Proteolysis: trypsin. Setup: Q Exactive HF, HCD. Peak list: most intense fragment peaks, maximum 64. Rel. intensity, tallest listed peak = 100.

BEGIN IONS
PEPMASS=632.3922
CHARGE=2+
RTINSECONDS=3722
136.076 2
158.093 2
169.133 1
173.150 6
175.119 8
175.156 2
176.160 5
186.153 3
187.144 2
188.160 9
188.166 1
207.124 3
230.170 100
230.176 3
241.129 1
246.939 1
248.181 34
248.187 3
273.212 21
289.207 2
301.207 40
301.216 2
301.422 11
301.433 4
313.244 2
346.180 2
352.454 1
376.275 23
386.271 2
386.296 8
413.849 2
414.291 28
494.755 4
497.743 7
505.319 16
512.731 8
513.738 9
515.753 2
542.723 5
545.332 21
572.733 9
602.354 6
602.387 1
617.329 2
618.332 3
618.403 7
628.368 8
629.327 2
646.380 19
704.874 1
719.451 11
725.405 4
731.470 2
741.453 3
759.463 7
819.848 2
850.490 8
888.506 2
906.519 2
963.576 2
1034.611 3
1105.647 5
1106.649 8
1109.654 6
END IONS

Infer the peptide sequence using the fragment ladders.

Precursor: m/z 632.3922; charge: 2+; neutral mass: 1262.770 Da.

The y-ion series, read from the C-terminus, with a start of 19.018 (water plus a proton):
y1 376.275: +357.257 = K(+229.16)
y2 505.319: +129.044 = E
y3 618.403: +113.084 = L/I
y4 719.451: +101.048 = T
y5 850.490: +131.039 = M
y6 963.576: +113.086 = L/I
MH+ exceeds the last y ion by 300.20, corresponding to A with the terminal +229.16

In the b series, reading runs from the N-terminus and begins at a proton (1.007):
b1 301.207: +300.200 = A with the terminal +229.16
b2 414.291: +113.084 = L/I
b3 545.332: +131.041 = M
b4 646.380: +101.048 = T
b5 759.463: +113.083 = L/I
b6 888.506: +129.043 = E
Mass difference, last b ion to MH+ minus H2O: 357.26 = K(+229.16)

Calculated mass 1262.767 Da; matched peptide (+229.16)-ALMTIEK(+229.16). The steps do not tell L from I, so the letters chosen there are not shown by the ladders.

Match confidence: 0.99
Assignments: 230.17: tag ion, 273.21: a1, 301.21: b1, 346.18: internal-LMT, 376.28: y1, 386.30: a2, 414.29: b2, 505.32: y2, 545.33: b3, 618.40: y3, 628.37: b4-H2O, 646.38: b4, 719.45: y4, 731.47: a5, 741.45: b5-H2O, 759.46: b5, 850.49: y5, 888.51: b6, 963.58: y6